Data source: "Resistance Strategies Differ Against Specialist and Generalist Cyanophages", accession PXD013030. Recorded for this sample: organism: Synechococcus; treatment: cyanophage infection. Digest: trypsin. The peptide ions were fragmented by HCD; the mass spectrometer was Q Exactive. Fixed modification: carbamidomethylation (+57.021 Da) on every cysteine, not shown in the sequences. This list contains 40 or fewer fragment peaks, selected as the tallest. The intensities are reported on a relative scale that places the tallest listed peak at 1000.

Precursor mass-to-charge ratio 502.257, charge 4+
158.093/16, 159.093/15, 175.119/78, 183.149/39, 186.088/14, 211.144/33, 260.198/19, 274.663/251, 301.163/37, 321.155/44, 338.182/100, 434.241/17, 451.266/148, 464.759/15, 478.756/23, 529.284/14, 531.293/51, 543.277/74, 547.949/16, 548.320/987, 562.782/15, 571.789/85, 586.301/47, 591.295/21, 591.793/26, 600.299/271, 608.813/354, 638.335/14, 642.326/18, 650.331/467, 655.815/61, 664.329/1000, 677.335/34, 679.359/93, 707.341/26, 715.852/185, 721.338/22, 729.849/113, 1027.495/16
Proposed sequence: SGRPTRPGFEGGQMPLYR
Confidence: high
Alternative assignments: none
PTMs: none
Formula: C87H136N28O25S
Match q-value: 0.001
Observed mass: 2004.999 Da
Order not shown by the fragments: S1-R3, P4-F9
Peak labels:
- y1-NH3, 158.093
- y1, 175.119
- int. PL-CO, 183.149
- int. GQ, 186.088
- int. PL, 211.144
- y4^2+, 274.663
- b3, 301.163
- y2-NH3, 321.155
- y2, 338.182
- y3-NH3, 434.241
- y3, 451.266
- b9^2+, 478.756
- y4-NH3, 531.293
- b10^2+, 543.277
- y4, 548.320
- b11-H2O^2+, 562.782
- b11^2+, 571.789
- b12-H2O^2+, 591.295
- b12-H2O^2+ M+1, 591.793
- b12^2+, 600.299
- b6-NH3, 638.335
- b13-NH3^2+, 655.815
- b13^2+, 664.329
- y5, 679.359
- b14-NH3^2+, 721.338
- b14^2+, 729.849